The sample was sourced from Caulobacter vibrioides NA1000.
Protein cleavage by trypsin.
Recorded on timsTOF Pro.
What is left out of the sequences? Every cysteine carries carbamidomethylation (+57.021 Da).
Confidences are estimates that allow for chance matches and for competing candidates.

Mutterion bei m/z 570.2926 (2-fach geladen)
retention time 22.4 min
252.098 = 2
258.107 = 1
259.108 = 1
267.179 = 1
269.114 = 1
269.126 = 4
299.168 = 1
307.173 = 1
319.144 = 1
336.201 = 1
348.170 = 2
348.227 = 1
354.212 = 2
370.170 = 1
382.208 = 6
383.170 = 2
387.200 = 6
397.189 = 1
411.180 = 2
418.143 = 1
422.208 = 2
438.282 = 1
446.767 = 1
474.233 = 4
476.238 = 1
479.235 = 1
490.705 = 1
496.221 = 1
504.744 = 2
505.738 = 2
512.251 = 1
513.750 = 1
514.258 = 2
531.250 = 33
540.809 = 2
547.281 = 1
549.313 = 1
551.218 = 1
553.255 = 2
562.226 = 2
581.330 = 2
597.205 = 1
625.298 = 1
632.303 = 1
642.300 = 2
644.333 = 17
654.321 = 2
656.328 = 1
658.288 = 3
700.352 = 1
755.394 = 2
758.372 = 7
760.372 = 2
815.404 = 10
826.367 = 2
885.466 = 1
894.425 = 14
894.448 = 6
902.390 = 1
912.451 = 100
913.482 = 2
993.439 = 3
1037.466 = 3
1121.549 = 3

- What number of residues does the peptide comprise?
  The peptide is 11 residues long.

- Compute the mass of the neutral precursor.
  (m/z − 1.00728) × 2 = 1138.571 Da.

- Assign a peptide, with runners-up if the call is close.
  INPGNIGSPDR
Confidence: 99%
Also possible: nothing close

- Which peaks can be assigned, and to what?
  269.126,int NPG
307.173,b3-H2O
354.212,a4
370.170,y3-NH3
382.208,b4
387.200,y3
474.233,y4
504.744,y10-H2O^2+
513.750,y10^2+
531.250,y5
644.333,y6
758.372,y7
815.404,y8
894.448,y9-H2O
912.451,y9